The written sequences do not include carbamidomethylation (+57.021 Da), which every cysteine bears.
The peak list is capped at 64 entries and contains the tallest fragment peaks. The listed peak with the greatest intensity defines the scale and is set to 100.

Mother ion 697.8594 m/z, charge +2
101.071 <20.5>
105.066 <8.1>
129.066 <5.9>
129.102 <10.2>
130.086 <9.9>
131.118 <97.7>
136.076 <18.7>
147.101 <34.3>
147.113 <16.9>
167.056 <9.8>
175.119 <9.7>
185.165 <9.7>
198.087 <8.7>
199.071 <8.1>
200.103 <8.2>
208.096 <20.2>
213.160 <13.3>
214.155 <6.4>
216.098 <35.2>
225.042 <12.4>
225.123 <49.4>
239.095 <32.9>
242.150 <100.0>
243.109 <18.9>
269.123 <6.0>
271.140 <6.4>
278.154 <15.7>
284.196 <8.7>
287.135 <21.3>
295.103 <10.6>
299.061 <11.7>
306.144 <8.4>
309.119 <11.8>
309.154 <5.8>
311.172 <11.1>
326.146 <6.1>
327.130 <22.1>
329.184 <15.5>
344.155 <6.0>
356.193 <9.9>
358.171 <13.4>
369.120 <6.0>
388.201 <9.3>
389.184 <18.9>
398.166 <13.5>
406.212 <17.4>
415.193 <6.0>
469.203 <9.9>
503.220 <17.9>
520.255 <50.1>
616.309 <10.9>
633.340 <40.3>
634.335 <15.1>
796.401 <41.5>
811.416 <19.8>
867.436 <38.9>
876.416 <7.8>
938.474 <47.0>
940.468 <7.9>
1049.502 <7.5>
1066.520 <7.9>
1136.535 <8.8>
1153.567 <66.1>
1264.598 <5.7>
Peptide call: IQSQAAYLNQMK [secure, 99%]
Modified residues: none | Molecular formula: C60H99N17O19S | Precursor mass error: +1.3 ppm | Explained intensity: 64% | Bonds covered: 10 of 11 | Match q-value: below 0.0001 | From protein: Uncharacterized protein (CHLRE_07g325751v5, A0A2K3DJH0) | Residues: 46-57 | Protein's organism: Chlamydomonas reinhardtii | Measured neutral mass: 1393.704 Da
Fragment assignments: {"y1": 147.113, "y2": 278.154, "y3": 406.212, "y4": 520.255, "y5": 633.340, "y6": 796.401, "y7": 867.436, "y8": 938.474, "y10": 1153.567, "b2": 242.150, "b3": 329.184, "y1-H2O": 129.102, "y1-NH3": 130.086, "y3-H2O": 388.201, "y3-NH3": 389.184, "y5-NH3": 616.309, "y9-NH3": 1049.502, "y10-NH3": 1136.535, "y11-NH3": 1264.598, "b2-NH3": 225.123, "b3-H2O": 311.172, "a2": 214.155, "internal QS-H2O": 198.087, "internal QA": 200.103, "internal QS": 216.098, "internal NQ": 243.109, "internal SQA-H2O": 269.123, "internal QAA": 271.140, "internal SQA": 287.135, "internal AAY": 306.144, "internal QSQ-H2O": 326.146, "internal QSQ": 344.155, "internal LNQ": 356.193, "internal SQAA": 358.171, "internal QSQA": 415.193, "Q immonium": 101.071, "Y immonium": 136.076}

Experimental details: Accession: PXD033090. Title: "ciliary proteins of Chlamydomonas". Taxonomy: Chlamydomonas reinhardtii. Conditions of this sample: strain: 21gr (CC-1690, mt+); genotype: wild type; material: cilia. Digested with trypsin. Fragmentation was carried out by HCD, with Q Exactive HF as the instrument.